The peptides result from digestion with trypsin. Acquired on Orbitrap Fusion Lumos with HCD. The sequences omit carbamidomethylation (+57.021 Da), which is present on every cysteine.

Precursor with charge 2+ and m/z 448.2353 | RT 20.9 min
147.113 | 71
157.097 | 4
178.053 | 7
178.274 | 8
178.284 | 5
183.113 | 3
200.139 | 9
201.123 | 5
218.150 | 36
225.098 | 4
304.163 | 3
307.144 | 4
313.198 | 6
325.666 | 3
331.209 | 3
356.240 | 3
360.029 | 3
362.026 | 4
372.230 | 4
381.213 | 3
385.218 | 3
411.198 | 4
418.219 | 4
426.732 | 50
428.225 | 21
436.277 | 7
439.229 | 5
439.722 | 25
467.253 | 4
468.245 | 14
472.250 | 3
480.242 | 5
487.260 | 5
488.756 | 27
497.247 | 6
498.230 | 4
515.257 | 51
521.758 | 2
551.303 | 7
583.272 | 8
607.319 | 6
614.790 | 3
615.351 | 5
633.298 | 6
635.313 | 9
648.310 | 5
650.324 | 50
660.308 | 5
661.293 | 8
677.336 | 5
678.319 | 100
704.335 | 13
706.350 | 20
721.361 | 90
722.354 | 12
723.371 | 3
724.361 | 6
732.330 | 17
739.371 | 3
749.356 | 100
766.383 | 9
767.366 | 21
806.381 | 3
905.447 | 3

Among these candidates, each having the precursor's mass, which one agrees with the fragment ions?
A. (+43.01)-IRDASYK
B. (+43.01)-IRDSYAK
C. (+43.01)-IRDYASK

B fits best. In terms of matched b and y ions, the counts are 8 for A, 12 for B and 8 for C.

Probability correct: 90%
What each peak is: 147.113 (y1), 157.097 (b1), 200.139 (y2-H2O), 201.123 (y2-NH3), 218.150 (y2), 313.198 (b2), 381.213 (y3), 411.198 (b3-NH3), 428.225 (b3), 439.229 (p-H2O^2+), 439.722 (p-NH3^2+), 468.245 (y4), 487.260 (a4), 497.247 (b4-H2O), 498.230 (b4-NH3), 515.257 (b4), 583.272 (y5), 650.324 (a5), 660.308 (b5-H2O), 661.293 (b5-NH3), 678.319 (b5), 721.361 (y6-H2O), 732.330 (b6-NH3), 739.371 (y6), 749.356 (b6)